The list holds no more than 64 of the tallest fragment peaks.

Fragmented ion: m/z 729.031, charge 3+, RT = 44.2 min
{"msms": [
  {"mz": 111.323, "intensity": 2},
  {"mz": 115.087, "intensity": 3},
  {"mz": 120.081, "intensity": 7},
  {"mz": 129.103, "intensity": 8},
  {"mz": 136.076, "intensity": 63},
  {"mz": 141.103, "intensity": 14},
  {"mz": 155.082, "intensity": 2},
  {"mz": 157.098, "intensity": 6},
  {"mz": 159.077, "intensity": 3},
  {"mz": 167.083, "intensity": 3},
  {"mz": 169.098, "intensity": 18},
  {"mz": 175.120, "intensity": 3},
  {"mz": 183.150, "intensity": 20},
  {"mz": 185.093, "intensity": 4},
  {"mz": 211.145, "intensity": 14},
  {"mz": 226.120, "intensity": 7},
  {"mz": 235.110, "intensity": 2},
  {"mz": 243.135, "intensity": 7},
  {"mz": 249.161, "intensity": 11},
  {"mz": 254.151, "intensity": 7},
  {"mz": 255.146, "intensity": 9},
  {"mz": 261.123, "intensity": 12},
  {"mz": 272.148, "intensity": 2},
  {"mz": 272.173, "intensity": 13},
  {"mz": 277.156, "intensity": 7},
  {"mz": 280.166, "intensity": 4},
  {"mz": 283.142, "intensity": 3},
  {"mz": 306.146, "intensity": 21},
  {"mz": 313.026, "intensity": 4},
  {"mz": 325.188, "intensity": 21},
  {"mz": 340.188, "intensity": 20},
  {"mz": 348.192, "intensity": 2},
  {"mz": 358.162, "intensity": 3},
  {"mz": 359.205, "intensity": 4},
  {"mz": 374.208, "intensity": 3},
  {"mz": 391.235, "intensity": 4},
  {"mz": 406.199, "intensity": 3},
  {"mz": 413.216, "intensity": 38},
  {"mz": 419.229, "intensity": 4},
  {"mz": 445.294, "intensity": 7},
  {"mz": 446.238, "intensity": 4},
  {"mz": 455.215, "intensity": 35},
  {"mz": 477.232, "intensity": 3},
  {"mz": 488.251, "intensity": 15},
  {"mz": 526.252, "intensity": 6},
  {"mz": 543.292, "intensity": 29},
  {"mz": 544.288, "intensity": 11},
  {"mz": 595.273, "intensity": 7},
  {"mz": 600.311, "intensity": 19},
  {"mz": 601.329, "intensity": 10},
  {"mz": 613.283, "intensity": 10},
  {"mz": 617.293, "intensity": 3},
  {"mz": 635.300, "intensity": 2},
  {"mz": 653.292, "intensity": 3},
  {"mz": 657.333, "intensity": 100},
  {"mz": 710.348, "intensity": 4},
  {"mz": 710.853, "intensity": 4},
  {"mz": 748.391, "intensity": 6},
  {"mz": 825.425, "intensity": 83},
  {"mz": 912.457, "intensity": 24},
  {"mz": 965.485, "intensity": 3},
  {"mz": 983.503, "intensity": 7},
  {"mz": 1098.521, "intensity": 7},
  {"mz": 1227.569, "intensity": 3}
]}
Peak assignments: y1 = 175.120 | y2 = 272.173 | y3 = 359.205 | y4 = 446.238 | y5 = 543.292 | y5²⁺ = 272.148 | y6 = 600.311 | y7 = 657.333 | y9 = 825.425 | y9²⁺ = 413.216 | y10 = 912.457 | y11 = 983.503 | y12 = 1098.521 | y13 = 1227.569 | b3 = 306.146 | b4 = 419.229 | b6 = 635.300 | b7 = 748.391 | y2-NH3 = 255.146 | y11-H2O = 965.485 | b6-H2O = 617.293 | a2 = 115.087 | a4 = 391.235 | int PA-CO = 141.103 | int GP = 155.082 | int SP-CO = 157.098 | int AS = 159.077 | int SP-H2O = 167.083 | int PA = 169.098 | int LP-CO = 183.150 | int SP = 185.093 | int LP = 211.145 | int PAG = 226.120 | int AY = 235.110 | int LE = 243.135 | int YL-CO = 249.161 | int YL = 277.156 | int PAGG = 283.142 | int PLQ[+0.9840] = 340.188 | int AYL = 348.192 | int LQ[+0.9840]D = 358.162 | int YLE = 406.199 | int PLQ[+0.9840]D = 455.215 | int AYLE = 477.232 | int PLQ[+0.9840]DA = 526.252 | int PLQ[+0.9840]DAS = 613.283 | immonium Y = 136.076
Proposed peptide: AAYLESLPLQ[+0.9840]DASPAGGPSSPR 98%
Elemental formula: C95H149N25O34; Monoisotopic mass: 2184.0699 Da; Explained intensity: 84%; Protein match: Tumor necrosis factor receptor superfamily member 8 (TNFRSF8, P28908); Position in protein: 477-498; Measured neutral mass: 2184.071 Da; Order not shown by the fragments: A1-Y3, E5-S6, P8-L9, P14-A15

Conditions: Species sampled: Homo sapiens. Fragmentation: HCD.